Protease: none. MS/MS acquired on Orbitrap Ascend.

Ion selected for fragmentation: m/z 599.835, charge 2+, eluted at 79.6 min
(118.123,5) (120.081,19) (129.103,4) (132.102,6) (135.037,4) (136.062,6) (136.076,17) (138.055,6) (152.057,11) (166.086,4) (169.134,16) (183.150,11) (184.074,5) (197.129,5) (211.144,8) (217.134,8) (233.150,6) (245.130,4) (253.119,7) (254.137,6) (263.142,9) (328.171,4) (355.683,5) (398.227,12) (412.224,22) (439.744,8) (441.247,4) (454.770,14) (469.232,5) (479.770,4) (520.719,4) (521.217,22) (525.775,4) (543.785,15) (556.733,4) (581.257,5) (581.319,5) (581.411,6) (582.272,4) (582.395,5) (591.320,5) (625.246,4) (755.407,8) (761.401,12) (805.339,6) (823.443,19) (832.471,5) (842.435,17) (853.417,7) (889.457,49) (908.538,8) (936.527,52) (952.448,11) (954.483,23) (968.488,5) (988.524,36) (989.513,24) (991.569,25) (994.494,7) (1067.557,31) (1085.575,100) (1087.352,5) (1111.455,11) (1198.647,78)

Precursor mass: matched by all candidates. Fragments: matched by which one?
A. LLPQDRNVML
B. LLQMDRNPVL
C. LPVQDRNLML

The answer is C. How many b and y ions does each candidate match? 5 for A, 4 for B and 11 for C.

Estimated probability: 0.99
Fragment matches:
y1	132.102
y2	263.142
y6	761.401
y7	889.457
y8	988.524
y9	1085.575
b2	211.144
b7	823.443
b7^2	412.224
b8	936.527
b9	1067.557
y2-18	245.130
b9-17^2	525.775
a2	183.150
prec-17^2	591.320
internal PV-28	169.134
internal PV	197.129